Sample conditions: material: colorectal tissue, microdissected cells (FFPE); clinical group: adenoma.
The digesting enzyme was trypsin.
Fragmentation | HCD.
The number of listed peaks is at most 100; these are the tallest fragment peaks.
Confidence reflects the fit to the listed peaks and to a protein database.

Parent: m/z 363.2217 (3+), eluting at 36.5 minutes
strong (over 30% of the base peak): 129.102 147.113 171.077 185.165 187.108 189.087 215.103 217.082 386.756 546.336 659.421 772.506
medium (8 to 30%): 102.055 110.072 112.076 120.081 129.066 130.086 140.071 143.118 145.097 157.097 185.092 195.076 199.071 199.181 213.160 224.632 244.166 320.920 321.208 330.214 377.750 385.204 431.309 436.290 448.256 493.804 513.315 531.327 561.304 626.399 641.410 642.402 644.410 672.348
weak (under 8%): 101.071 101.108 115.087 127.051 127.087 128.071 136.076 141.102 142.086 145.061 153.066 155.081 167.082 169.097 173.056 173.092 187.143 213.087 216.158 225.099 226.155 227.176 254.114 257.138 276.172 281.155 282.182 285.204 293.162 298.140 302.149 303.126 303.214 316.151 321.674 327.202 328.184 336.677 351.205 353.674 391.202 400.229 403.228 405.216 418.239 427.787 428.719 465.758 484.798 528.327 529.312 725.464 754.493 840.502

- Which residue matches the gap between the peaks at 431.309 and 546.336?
  The match is aspartate (D): gap 115.027, residue mass 115.027.

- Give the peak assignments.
  - y1 +K, 147.113
- y3 +RK, 431.309
- y3^2, 216.158
- y4 +D, 546.336
- y5 +L, 659.421
- y5^2, 330.214
- y6 +I, 772.506
- y6^2, 386.756
- y7^2 +V, 436.290
- y8^2 +D, 493.804
- b2 +TD, 217.082
- b3 +V, 316.151
- y1-18, 129.102
- y1-17, 130.086
- y4-18, 528.327
- y4-17, 529.312
- y5-18, 641.410
- y5-18^2, 321.208
- y6-18, 754.493
- y6-18^2, 377.750
- y8-18^2, 484.798
- b2-18, 199.071
- b3-18, 298.140
- a2, 189.087
- internal DVI, 328.184
- internal DRK, 400.229
- internal LDRK, 513.315
- immonium K, 101.108

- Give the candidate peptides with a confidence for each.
  1. TDVILDRKK	almost certain, 98%